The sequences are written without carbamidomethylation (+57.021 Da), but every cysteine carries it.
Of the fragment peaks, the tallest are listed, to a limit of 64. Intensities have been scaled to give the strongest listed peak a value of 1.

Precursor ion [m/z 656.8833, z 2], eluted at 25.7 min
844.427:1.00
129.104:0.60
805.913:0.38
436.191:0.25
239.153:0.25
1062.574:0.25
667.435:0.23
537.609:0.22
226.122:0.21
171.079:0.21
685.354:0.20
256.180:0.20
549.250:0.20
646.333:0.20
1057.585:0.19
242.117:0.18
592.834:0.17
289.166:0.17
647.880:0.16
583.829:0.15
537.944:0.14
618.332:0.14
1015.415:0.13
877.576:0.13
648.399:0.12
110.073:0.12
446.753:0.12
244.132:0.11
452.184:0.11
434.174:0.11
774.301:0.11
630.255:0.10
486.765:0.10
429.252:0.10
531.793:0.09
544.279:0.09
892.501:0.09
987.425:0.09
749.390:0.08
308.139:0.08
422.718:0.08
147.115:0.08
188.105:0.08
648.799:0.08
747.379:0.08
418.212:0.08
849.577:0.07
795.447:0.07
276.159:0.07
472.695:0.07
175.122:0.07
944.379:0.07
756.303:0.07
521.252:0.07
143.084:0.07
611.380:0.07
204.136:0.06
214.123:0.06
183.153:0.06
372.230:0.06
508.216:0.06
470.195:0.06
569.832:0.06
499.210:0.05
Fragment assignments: y1+ 147.115, y2+ 276.159, y3+ 436.191, y5+ 646.333, y9+ 1057.585, b2+ 256.180, b6+ 667.435, b8+ 877.576, b10++ 583.829, y1-H2O+ 129.104, b2-NH3+ 239.153, a8+ 849.577, precursor-H2O++ 647.880
Potential peptides:
1. VRPSVKPICEK 99%
Monoisotopic mass: 1311.7333 Da; Backbone bonds with an ion: 5 of 10; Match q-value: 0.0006; Observed mass: 1311.752 Da; Order not shown by the fragments: V1-R2, P3-K6, P7-I8

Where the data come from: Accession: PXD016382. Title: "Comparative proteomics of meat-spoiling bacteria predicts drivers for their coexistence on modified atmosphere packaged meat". Enzyme used for proteolysis: trypsin. Mass spectrometer: Q Exactive HF-X. Fragmentation method: HCD.